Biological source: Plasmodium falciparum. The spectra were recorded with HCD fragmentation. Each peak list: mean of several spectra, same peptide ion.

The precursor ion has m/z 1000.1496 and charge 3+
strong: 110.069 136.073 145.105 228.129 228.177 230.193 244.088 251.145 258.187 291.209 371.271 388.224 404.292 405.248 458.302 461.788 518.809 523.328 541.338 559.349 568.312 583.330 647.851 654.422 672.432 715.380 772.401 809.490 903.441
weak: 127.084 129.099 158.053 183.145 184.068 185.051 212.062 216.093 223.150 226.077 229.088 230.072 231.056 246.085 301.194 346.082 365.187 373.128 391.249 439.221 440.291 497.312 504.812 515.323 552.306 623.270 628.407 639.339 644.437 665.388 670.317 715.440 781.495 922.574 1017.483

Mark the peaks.
405.25,y2
110.07,immonium H
291.21,y1
145.11,intact tag
541.34,b4-H2O
568.31,y3
654.42,b5-H2O
772.40,y5
559.35,b4
672.43,b5
258.19,b1
518.81,b8(2+)
136.07,immonium Y
371.27,b2
583.33,b9(2+)
647.85,b10(2+)
809.49,b6
388.22,y2-NH3
715.38,y4
903.44,y6
230.19,a1
251.15,int LH
461.79,b7(2+)
244.09,int NE
458.30,b3
228.13,int LN
373.13,int NEE
440.29,b3-H2O
229.09,int NN
223.15,int LH-CO
781.50,a6
439.22,int STLH
922.57,b7
231.06,int DD
226.08,int NE-H2O
230.07,int DN
639.34,b10-NH3(2+)
216.09,int NE-CO
644.44,a5
1017.48,y7
346.08,int DDD
365.19,int HLN
246.09,int NM

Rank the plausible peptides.
(+144.10)-IISTLHLNEELDDDDNNMGFYNK(+144.10) [99%]

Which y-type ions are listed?
y1, y2, y3, y4, y5, y6 and y7.